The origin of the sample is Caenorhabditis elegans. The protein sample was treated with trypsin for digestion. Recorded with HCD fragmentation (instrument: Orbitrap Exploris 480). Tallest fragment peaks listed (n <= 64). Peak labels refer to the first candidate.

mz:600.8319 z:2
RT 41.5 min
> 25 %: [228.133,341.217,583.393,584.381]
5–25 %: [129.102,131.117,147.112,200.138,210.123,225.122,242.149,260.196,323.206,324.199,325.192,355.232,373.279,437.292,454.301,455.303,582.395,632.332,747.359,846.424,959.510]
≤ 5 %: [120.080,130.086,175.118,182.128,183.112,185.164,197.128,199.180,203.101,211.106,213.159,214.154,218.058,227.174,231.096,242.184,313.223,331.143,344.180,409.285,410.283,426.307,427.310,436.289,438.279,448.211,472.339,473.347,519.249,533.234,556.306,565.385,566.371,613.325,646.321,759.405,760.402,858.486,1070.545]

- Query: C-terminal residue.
  R (arginine).

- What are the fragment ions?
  {"y1": 175.118, "a2": 214.154, "b2-NH3": 225.122, "b2": 242.149, "internal QLV": 341.217, "b3": 355.232, "a4": 426.307, "b4-H2O": 436.289, "y4": 448.211, "b4": 454.301, "y5": 519.249, "y6": 632.332, "y7": 747.359, "y8": 846.424, "y9": 959.510, "y10-NH3": 1070.545}

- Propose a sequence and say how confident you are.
  * LQLVDLAGSER [0.99]

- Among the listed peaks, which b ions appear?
  b2, b3 and b4.